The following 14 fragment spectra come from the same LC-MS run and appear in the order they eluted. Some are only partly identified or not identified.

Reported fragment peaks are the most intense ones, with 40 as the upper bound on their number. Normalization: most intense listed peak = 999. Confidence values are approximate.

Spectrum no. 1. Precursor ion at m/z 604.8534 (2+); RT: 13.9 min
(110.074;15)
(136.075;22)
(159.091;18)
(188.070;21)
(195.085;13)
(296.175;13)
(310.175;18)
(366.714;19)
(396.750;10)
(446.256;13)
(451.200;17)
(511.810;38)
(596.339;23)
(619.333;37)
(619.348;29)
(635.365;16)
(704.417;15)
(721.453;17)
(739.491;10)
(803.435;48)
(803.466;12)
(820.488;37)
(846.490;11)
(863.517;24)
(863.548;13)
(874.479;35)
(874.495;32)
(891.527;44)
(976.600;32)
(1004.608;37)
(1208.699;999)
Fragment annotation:
* 1208.70 = prec
* 891.53 = b8
* 1004.61 = b9
* 820.49 = b7
* 874.50 = b8-NH3
* 619.35 = b5-NH3
* 596.34 = prec-NH3²⁺
* 366.71 = b6-NH3²⁺
* 310.18 = b5-NH3²⁺
* 159.09 = imm W
* 110.07 = imm H
* 803.47 = b7-NH3
Best match: RVRSHLAALW
Probability correct: 85%
Runners-up: none found

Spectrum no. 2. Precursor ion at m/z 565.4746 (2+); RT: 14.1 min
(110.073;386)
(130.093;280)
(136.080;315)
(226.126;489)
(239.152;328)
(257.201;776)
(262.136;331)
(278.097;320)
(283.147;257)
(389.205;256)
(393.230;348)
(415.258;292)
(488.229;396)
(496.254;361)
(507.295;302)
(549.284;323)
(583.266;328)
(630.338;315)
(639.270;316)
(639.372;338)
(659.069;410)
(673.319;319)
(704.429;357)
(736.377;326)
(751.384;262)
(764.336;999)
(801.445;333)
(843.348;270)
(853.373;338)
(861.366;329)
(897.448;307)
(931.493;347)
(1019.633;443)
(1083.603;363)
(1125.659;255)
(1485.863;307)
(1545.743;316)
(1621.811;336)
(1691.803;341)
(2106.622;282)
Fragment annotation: none
Best match: unknown

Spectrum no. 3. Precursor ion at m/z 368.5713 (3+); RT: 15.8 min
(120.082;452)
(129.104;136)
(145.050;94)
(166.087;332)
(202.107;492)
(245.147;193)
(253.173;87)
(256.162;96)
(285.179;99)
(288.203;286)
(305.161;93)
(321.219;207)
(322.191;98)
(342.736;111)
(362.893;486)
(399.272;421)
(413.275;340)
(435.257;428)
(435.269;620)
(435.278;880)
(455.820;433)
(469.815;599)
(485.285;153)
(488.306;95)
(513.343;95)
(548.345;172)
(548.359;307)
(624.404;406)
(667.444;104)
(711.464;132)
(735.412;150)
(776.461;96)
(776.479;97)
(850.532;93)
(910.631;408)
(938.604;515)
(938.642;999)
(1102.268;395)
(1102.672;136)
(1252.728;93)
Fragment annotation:
* 435.27 = y3
* 469.82 = b8²⁺
* 938.60 = b8
* 362.89 = prec-NH3³⁺
* 120.08 = imm F
* 910.63 = a8
* 166.09 = y1
* 548.36 = y4
* 322.19 = y2
* 776.46 = y6
* 488.31 = y8²⁺
* 305.16 = y2-NH3
Best match: KAKDLILRF
Probability correct: 70%
Runners-up: KRALSLRLF (confidence 15%)

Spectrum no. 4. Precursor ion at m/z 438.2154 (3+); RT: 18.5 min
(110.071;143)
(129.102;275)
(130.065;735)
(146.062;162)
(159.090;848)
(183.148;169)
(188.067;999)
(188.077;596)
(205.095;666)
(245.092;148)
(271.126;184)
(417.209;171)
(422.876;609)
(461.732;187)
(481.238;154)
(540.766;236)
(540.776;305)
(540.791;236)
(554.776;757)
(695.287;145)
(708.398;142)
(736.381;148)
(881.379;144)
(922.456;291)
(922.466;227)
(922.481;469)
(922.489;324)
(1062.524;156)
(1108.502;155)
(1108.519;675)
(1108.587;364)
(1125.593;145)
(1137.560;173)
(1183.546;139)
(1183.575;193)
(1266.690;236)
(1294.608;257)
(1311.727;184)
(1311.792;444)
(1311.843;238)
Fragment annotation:
* 159.09 = imm W
* 554.78 = b9²⁺
* 205.10 = y1
* 922.47 = b8
* 461.73 = b8²⁺
* 110.07 = imm H
Best match: KVLEEHGEWW
Probability correct: 60%
Runners-up: none found

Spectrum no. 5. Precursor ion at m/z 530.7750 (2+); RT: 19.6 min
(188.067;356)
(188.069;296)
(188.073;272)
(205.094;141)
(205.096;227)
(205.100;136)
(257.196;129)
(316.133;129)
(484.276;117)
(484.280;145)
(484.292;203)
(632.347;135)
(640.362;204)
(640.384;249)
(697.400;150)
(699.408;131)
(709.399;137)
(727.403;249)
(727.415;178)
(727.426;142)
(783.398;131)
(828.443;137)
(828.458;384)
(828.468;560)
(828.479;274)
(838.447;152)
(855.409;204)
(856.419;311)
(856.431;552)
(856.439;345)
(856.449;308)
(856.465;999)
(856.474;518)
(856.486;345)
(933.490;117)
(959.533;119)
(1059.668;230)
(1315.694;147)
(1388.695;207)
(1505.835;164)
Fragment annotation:
* 828.47 = a8
* 856.45 = b8
* 640.38 = b6
* 205.10 = y1
* 484.29 = b4
* 727.42 = b7
* 838.45 = b8-H2O
* 709.40 = b7-H2O
* 316.13 = y2-H2O
Best match: RVIDVGSEW
Probability correct: 95%
Runners-up: none found

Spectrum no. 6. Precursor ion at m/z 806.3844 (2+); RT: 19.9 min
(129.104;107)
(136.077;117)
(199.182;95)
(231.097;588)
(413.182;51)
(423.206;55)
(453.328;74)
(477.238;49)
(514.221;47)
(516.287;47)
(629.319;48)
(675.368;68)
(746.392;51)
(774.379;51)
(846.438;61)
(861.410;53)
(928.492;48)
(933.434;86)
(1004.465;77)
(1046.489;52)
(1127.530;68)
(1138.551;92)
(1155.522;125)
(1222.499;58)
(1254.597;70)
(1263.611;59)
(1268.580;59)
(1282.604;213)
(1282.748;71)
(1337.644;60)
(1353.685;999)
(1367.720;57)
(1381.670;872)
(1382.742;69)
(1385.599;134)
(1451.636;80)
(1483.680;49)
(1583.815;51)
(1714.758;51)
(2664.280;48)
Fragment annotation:
* 1353.69 = a12
* 1381.67 = b12
* 231.10 = y2
* 136.08 = imm Y
* 1004.47 = y9
* 1263.61 = y11
* 746.39 = b6-H2O
* 1483.68 = y13
Best match: KGYRCRTSRGSEPD
Probability correct: 85%
Runners-up: none found

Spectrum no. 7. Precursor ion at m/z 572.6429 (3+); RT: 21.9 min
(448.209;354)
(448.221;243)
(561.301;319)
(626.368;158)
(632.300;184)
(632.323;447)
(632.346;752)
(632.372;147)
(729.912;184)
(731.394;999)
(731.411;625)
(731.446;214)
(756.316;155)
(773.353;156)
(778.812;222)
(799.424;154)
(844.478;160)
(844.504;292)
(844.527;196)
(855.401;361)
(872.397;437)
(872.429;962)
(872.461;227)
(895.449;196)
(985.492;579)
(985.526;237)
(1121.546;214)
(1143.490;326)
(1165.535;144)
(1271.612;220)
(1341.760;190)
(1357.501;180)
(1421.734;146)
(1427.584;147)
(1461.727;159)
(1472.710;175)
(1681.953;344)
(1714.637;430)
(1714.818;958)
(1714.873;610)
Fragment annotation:
* 872.43 = b8
* 632.35 = y6
* 731.41 = y7
* 855.40 = b8-NH3
* 561.30 = y5
* 448.22 = y4
* 985.53 = b9
* 729.91 = y14²⁺
* 844.48 = y8
* 773.35 = b7
Best match: WAGEKSNVIVALARDS
Probability correct: 90%
Runners-up: none found

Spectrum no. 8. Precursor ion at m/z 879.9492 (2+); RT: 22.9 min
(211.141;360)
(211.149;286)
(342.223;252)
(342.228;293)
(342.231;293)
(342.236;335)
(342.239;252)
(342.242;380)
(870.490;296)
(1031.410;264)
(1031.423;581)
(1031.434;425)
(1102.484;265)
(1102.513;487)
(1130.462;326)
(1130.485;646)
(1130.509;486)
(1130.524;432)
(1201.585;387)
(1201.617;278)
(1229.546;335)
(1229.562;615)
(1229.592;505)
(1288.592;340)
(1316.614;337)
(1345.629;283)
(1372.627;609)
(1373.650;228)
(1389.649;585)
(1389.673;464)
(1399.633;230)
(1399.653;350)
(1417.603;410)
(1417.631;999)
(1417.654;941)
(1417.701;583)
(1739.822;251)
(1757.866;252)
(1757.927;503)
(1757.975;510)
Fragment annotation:
* 1417.65 = b13
* 1229.56 = b11
* 1102.51 = a10
* 1130.51 = b10
* 1031.43 = b9
* 1201.59 = a11
* 1399.65 = b13-H2O
* 1316.61 = b12
* 342.24 = y3
Best match: RNDQEETTGVVSTPLI
Probability correct: 90%
Runners-up: none found

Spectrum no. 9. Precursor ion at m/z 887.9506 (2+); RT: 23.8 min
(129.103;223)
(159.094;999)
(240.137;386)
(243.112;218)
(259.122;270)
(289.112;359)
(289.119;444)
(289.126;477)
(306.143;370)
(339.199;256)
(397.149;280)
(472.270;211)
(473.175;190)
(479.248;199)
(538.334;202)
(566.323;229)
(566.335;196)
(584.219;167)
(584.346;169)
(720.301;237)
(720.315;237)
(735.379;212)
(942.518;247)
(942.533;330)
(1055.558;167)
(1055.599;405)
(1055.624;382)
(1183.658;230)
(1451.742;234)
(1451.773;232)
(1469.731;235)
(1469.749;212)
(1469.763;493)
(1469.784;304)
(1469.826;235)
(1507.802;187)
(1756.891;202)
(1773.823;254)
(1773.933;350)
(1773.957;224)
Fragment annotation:
* 159.09 = imm W
* 1469.76 = b15
* 1055.60 = b11
* 240.14 = b2-H2O
* 306.14 = y2
* 942.52 = b10
* 720.30 = y6
* 1451.74 = b15-H2O
* 1183.66 = b12
* 735.38 = b15²⁺
* 566.34 = b6-H2O
* 473.18 = int. NGDW
* 584.35 = b6
Best match: EKAGVVSTGLIQNGDWT
Probability correct: 90%
Runners-up: none found

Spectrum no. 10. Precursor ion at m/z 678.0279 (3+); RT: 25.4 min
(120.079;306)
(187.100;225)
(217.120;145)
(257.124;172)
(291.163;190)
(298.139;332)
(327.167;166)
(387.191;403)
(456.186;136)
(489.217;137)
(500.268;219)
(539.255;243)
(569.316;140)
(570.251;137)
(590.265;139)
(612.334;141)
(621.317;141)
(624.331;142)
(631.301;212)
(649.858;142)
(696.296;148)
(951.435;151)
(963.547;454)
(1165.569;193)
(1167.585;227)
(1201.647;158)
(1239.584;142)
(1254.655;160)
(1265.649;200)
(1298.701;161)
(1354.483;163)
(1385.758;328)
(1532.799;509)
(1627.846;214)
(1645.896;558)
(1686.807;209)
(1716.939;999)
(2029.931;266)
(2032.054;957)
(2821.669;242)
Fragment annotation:
* 1716.94 = y15
* 1645.90 = y14
* 1532.80 = y13
* 963.55 = y8
* 387.19 = b4
* 298.14 = b3-H2O
* 1385.76 = y12
* 120.08 = imm F
* 500.27 = b5
* 1627.85 = y14-H2O
* 1298.70 = y11
* 1201.65 = y10
* 649.86 = y11²⁺
* 1239.58 = b12-H2O
Best match: DSIAIFSPTHGMVIRKPY
Probability correct: 90%
Runners-up: none found

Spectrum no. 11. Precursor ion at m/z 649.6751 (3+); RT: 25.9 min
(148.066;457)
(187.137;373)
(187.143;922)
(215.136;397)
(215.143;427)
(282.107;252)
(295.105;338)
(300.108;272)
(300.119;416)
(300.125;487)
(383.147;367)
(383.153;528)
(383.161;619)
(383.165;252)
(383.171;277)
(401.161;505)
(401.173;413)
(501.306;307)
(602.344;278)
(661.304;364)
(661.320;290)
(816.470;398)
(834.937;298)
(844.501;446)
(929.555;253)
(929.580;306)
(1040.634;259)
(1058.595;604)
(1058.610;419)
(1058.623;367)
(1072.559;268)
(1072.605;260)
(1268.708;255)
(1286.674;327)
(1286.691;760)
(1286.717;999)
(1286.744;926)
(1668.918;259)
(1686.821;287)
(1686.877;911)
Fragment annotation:
* 1286.72 = b12
* 187.14 = a2
* 1686.88 = b16
* 1058.61 = b10
* 300.12 = int. PSD
* 816.47 = b8
* 215.14 = b2
* 661.30 = y6
* 501.31 = b5
* 834.94 = b16-H2O²⁺
* 602.34 = b6
* 1268.71 = b12-H2O
* 929.56 = b9
* 282.11 = int. PSD-H2O
Best match: TLTGKTITLEVEPSDTIE
Probability correct: 90%
Runners-up: none found

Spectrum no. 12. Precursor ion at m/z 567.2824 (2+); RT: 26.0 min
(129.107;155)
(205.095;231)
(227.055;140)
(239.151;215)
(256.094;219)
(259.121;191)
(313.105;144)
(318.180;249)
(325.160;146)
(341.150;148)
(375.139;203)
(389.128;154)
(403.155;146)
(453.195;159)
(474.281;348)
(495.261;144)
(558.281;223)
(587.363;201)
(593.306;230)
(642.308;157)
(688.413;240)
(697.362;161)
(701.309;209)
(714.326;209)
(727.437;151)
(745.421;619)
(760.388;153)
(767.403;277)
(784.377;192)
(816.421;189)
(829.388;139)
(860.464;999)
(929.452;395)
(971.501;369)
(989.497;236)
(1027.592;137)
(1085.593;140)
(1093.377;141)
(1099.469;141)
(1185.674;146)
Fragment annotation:
* 860.46 = y7
* 745.42 = y6
* 929.45 = b9
* 971.50 = y8-H2O
* 474.28 = y3
* 318.18 = y2
* 688.41 = y5
* 989.50 = y8
* 205.10 = y1
* 558.28 = prec-H2O²⁺
* 256.09 = b3-H2O
* 587.36 = y4
* 389.13 = b4
* 727.44 = y6-H2O
* 495.26 = y8²⁺
Best match: GSEDGTLRLW
Probability correct: 99%
Runners-up: none found

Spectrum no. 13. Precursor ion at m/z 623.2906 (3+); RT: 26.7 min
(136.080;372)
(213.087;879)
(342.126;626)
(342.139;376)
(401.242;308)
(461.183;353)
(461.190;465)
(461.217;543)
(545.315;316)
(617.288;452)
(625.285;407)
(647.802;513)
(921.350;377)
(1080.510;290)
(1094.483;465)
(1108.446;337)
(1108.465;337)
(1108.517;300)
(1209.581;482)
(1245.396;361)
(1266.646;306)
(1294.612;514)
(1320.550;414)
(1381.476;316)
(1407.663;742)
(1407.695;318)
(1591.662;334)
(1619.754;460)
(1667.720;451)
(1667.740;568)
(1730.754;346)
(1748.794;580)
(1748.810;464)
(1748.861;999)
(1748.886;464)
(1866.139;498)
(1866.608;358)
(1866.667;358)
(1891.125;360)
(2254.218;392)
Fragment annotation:
* 1667.74 = y14
* 1294.61 = b11
* 647.80 = b11²⁺
* 461.19 = y4
* 1748.81 = b15
* 1619.75 = b14
* 617.29 = prec-H2O³⁺
* 625.29 = y11-H2O²⁺
* 1407.70 = b12
Best match: LSVWDYAHQHGIPDET
Probability correct: 90%
Runners-up: none found

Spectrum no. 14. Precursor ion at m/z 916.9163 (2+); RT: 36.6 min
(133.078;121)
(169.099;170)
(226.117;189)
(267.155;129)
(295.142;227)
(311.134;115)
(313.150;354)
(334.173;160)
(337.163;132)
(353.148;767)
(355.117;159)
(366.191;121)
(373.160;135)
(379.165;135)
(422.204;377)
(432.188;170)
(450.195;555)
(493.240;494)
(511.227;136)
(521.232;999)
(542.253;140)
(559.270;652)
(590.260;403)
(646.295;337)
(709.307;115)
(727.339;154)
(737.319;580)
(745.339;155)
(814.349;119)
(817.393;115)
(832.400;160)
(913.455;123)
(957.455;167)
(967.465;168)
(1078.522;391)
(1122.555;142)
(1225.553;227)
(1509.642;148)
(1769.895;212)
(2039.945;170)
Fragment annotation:
* 521.23 = b6
* 353.15 = b4
* 559.27 = y6
* 737.32 = b8-H2O
* 450.20 = b5
* 493.24 = a6
* 590.26 = b7-H2O
* 1078.52 = y11
* 422.20 = a5
* 313.15 = int. SGPA
* 646.30 = y7
* 1225.55 = y12
* 226.12 = int. GPA
* 432.19 = b5-H2O
Best match: (-17.03)-QPSGPASFPSTFSPAGSVE
Probability correct: 90%
Runners-up: none found

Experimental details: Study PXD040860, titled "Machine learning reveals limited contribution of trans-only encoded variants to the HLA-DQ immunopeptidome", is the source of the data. Species of origin: Homo sapiens. HLA-DQ-bound peptides were purified with an HLA-DQ-specific antibody from 16 HLA-homozygous B lymphoblastoid cell lines covering 14 frequent HLA-DQ molecules. The data were used to train and evaluate a peptide presentation predictor and to test whether trans-only HLA-DQ alpha/beta variants contribute to the HLA-DQ immunopeptidome. Each cell line's eluate was fractionated by reversed-phase HPLC, and each fraction was run separately. Recorded for this sample: run type: fraction series; strain: IHW09052; material: HLA-homozygous B lymphoblastoid cells; medium: RPMI with 15% fetal bovine serum and sodium pyruvate; extract: HLA-DQ-bound peptides (SPVL3 antibody affinity eluate); fraction: RP-HPLC fraction 22. Protease treatment was omitted before the peptides were measured. The instrument in this experiment was TripleTOF 5600.